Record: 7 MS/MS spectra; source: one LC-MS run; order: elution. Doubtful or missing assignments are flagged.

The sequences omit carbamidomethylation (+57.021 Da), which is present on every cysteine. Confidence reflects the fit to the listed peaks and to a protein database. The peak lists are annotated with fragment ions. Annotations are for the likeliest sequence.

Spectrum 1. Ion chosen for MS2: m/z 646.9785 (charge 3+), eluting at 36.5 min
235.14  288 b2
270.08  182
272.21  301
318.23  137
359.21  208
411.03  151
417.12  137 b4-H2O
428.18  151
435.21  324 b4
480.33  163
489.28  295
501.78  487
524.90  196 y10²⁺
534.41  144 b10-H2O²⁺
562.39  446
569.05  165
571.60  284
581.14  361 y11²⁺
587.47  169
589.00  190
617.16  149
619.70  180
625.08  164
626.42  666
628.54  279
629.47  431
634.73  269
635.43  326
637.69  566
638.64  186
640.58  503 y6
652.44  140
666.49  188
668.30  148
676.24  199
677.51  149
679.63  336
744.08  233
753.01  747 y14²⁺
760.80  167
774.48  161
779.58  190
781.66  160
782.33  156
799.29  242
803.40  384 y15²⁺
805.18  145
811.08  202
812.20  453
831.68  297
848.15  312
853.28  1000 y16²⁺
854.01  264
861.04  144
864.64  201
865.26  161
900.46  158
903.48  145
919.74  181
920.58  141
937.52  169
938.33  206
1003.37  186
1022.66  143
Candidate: SM(+15.99)VTPDMIGHTIGVHDGR (80%); or SMVTPDM(+15.99)IGHTIGVHDGR (10%)
Too few site-determining ions to place the modification firmly.
Source protein: Small ribosomal subunit protein uS19 (rpsS, U1GDL4); Precursor neutral mass: 1937.914 Da

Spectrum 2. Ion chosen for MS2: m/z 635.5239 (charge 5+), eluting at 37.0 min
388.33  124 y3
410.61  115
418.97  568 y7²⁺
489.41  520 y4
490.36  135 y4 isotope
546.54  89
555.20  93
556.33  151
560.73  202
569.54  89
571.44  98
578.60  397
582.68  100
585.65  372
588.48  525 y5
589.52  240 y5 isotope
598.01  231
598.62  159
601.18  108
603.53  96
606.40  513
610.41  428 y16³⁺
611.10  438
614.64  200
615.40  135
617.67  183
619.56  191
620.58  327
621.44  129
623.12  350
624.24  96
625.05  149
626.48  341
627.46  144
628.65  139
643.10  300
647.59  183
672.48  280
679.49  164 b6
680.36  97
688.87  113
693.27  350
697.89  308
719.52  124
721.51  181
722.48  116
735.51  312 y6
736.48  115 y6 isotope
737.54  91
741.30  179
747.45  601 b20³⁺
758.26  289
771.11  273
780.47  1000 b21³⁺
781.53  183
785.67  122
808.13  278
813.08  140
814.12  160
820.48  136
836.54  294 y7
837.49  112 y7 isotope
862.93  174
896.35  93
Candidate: GIKENHPDVQINLHCHSTTGVTM(+15.99)VTLQK (90%)
Error: +2.3 ppm; Matched intensity: 34%; Source protein: Oxaloacetate decarboxylase (H641_04583, U1FCV3); Precursor neutral mass: 3172.583 Da

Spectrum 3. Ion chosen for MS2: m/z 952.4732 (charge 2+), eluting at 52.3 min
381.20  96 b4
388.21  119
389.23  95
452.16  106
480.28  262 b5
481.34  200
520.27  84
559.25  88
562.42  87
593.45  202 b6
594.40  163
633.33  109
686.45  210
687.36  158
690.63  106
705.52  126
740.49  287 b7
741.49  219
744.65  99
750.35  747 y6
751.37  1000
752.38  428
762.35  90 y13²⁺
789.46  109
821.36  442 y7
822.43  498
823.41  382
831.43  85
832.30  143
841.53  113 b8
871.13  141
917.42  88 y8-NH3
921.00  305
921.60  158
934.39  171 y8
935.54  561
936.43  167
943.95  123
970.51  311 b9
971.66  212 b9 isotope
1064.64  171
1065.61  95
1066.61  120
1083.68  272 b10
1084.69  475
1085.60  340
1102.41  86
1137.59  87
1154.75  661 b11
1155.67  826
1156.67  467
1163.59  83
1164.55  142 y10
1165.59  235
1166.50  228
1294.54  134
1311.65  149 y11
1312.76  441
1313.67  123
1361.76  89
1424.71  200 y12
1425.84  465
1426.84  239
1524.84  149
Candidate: GVSHVLFTEIAPMM(+15.99)AER (55%); or GVSHVLFTEIAPM(+15.99)MAER (45%)
Too few site-determining ions to place the modification firmly.
Source protein: Large ribosomal subunit protein bL17 (rplQ, A0A9X5LW11); Precursor neutral mass: 1902.932 Da

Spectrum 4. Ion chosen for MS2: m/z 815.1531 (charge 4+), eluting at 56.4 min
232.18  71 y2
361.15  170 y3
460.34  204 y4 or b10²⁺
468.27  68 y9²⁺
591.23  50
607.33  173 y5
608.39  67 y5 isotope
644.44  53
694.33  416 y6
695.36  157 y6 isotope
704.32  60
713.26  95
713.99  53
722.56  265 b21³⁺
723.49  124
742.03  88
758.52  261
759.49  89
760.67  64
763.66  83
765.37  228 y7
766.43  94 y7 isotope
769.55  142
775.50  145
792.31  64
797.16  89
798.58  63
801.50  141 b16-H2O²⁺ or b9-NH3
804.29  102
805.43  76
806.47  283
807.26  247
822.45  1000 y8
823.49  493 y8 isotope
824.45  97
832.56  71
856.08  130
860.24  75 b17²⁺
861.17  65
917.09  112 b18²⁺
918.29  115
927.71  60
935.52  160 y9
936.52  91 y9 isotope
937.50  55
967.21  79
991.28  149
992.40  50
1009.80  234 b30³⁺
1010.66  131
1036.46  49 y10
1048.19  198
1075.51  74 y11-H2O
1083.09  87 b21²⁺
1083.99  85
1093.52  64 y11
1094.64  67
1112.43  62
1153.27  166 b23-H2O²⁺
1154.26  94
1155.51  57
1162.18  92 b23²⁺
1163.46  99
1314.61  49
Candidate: LGAHLAPGTTVMHEGFVNFNAGTLGASM(+15.99)VEGR (90%)
Error: +2.3 ppm; Matched intensity: 55%; Precursor neutral mass: 3256.583 Da

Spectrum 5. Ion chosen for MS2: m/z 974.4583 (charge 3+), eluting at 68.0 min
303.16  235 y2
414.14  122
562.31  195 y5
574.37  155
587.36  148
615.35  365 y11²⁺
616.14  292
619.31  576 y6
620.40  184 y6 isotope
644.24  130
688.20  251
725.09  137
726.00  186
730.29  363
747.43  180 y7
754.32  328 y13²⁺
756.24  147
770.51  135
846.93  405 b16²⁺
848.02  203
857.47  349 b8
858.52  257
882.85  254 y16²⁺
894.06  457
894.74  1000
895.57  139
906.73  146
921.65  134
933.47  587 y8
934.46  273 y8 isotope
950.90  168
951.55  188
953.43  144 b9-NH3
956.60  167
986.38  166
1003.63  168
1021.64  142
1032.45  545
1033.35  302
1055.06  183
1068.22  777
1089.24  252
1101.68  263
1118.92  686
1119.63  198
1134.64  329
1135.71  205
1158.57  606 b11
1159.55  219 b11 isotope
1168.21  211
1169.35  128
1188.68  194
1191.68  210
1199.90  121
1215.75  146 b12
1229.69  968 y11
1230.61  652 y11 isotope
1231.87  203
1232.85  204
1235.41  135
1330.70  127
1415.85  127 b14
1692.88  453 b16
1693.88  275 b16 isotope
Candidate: LMPGQGCILGMGSINYPAQWQGGSDQR (90%)
Error: +3.8 ppm; Matched intensity: 41%; Source protein: Alpha-ketoglutarate decarboxylase (kgd, U1F1W3); Precursor neutral mass: 2920.353 Da

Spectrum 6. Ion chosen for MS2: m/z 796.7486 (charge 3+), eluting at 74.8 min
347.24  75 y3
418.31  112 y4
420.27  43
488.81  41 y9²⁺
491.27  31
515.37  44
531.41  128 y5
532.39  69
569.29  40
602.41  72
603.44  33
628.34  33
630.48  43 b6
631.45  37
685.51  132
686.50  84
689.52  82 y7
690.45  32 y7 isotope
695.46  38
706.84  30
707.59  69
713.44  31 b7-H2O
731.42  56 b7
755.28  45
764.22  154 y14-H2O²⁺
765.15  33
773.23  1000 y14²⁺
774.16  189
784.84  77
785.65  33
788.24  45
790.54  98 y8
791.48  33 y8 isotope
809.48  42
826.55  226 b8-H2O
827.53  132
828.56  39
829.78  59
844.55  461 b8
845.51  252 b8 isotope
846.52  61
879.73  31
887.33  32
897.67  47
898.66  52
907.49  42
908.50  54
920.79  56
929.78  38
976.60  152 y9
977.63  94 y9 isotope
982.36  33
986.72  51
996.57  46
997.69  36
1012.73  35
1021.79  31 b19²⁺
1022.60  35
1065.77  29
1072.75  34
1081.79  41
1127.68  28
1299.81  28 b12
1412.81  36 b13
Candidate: LQMSGLTIPEDNIWTSALATAR (99%)
Error: +3.5 ppm; Matched intensity: 59%; Source protein: HAD family hydrolase (H641_05761, U1EXL8); Precursor neutral mass: 2387.224 Da

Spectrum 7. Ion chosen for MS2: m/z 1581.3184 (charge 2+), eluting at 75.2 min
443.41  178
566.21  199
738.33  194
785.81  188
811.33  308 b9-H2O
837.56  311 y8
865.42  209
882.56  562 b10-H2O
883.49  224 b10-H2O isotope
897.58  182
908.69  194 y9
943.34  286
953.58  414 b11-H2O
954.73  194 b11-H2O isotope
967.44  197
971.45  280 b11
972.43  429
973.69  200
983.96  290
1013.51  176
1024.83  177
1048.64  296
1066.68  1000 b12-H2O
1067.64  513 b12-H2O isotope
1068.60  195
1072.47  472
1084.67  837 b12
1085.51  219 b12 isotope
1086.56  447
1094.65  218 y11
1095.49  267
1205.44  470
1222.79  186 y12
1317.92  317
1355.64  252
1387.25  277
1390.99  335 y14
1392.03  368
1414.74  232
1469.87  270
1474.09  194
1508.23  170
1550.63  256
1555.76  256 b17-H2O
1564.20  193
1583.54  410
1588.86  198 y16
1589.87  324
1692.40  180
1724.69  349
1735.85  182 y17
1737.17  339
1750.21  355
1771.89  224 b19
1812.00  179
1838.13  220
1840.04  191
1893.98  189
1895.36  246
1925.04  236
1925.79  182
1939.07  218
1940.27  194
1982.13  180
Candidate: TAVAWGTAAAALPGSTM(+15.99)PTPAQADAIGVSLVHL (90%)
Error: -0.1 ppm; Matched intensity: 37%; Precursor neutral mass: 3160.622 Da

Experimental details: Source species: Cutibacterium granulosum DSM 20700. Enzyme: trypsin. MS/MS on Orbitrap Fusion Lumos, fragmentation by CID. MS2 resolution: low (0.5 m/z tolerance).